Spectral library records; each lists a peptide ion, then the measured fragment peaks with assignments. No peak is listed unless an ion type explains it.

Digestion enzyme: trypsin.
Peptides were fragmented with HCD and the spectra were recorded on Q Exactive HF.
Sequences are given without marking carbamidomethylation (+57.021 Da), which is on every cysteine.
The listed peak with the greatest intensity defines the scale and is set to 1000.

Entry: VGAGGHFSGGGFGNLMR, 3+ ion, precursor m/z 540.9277
110.071: 347 = Imm-H
120.080: 707 = Imm-F
129.102: 280 = a2
157.096: 303 = b2
158.092: 50 = y1-17
175.118: 258 = y1
195.087: 97 = int GH
252.108: 158 = int GGH
257.139: 51 = int HF-28
285.133: 92 = int HF
306.158: 101 = y2
323.145: 125 = int AGGH
399.175: 56 = int GGHF
419.241: 112 = y3
533.284: 87 = y4
590.305: 495 = y5
640.301: 174 = y12^2
697.323: 104 = y14^2
732.841: 87 = y15^2
737.371: 81 = y6
752.347: 135 = b9-18
761.351: 572 = y16^2
794.394: 86 = y7
851.414: 143 = y8
884.396: 140 = b11
908.437: 436 = y9
977.455: 63 = y10-18
978.443: 61 = y10-17
995.469: 1000 = y10
1125.518: 60 = y11-17
1142.536: 714 = y11
Confidence: near certain

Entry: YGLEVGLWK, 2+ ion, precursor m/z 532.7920
102.055: 12 = Imm-E
129.102: 62 = y1-18
130.086: 55 = y1-17
136.075: 1000 = Imm-Y
143.117: 56 = int GL-28
147.112: 84 = y1
159.091: 131 = Imm-W
171.112: 29 = int GL
193.096: 86 = a2
215.138: 35 = int LE-28
221.091: 199 = b2
243.133: 54 = int LE
270.180: 12 = int VGL
286.139: 22 = int EVG
300.154: 28 = int GLE
315.180: 23 = y2-18
316.165: 40 = b3-18
333.190: 238 = y2
334.175: 33 = b3
399.222: 38 = int GLEV
428.264: 13 = y3-18
446.274: 45 = y3
503.296: 152 = y4
602.363: 163 = y5
713.395: 50 = y6-18
731.406: 166 = y6
844.490: 97 = y7
883.502: 14 = y8-18
901.511: 257 = y8
Confidence: near certain